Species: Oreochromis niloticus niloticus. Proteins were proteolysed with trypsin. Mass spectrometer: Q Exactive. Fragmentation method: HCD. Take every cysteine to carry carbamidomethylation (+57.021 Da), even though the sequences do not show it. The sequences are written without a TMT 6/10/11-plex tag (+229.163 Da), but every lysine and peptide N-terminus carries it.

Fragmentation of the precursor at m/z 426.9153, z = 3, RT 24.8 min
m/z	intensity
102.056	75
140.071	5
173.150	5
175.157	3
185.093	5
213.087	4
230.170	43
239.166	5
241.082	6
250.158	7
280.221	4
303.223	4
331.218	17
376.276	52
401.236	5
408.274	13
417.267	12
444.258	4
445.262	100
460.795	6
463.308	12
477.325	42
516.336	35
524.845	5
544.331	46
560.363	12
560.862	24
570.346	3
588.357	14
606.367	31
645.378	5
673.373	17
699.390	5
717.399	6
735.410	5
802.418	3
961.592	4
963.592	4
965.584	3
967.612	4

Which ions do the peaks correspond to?
376.28 (y1); 477.33 (y2); 239.17 (y2^2); 606.37 (y3); 735.41 (y4); 331.22 (b1); 445.26 (b2); 544.33 (b3); 673.37 (b4); 802.42 (b5); 588.36 (y3-H2O); 717.40 (y4-H2O); 303.22 (a1); 417.27 (a2); 516.34 (a3); 645.38 (a4); 102.06 (immonium E); 230.17 (intact tag)

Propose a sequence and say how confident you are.
* TNVEETK (confidence 0.99)

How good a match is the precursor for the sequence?
Error in ppm: +0.6 (calculated m/z 426.9150).